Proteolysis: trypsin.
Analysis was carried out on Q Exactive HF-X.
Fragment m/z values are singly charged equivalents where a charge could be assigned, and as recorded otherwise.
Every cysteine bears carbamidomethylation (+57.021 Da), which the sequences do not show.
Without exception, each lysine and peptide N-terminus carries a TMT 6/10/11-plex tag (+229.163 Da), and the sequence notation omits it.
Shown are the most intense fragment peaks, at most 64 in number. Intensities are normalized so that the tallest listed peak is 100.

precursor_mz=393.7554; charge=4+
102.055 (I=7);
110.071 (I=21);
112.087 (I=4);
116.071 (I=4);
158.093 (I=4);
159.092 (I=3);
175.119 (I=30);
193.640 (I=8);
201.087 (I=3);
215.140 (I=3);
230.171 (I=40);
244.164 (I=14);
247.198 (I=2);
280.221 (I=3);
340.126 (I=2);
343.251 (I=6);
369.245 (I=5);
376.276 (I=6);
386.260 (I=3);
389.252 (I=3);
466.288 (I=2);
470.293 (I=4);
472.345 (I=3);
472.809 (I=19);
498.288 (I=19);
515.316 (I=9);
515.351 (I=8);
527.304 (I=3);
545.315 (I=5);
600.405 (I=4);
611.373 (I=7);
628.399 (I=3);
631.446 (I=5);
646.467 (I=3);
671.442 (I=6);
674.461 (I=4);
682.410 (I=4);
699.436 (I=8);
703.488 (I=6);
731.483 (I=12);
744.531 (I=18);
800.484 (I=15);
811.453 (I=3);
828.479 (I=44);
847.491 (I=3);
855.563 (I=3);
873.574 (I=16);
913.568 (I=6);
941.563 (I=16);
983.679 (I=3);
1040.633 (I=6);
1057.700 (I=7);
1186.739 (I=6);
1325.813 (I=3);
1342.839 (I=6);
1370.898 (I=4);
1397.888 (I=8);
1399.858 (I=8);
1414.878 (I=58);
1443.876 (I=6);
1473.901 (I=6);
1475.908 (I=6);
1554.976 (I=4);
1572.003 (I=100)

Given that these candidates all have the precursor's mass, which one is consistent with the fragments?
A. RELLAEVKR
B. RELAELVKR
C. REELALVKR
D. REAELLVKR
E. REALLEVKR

(B)

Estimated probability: 99%
Ions assigned: prec+ 1572.003, b5+ 828.479, intact tag 230.171, y1+ 175.119, y6++ 472.809, b2-NH3+ 498.288, y4+ 744.531, y5+ 873.574, b6+ 941.563, a5+ 800.484, b2+ 515.316, b4+ 699.436, y2-NH3+ 515.351, b1++ 193.640, b8+ 1397.888, b3-NH3+ 611.373, y7+ 1057.700, imm. E 102.055, a4+ 671.442, a6+ 913.568, y8+ 1186.739, b7+ 1040.633, y3+ 631.446, imm. R-NH3 112.087, a3+ 600.405, y1-NH3+ 158.093, b4-NH3+ 682.410, prec-H2O++++ 389.252, y5-H2O+ 855.563, b3+ 628.399, b5-NH3+ 811.453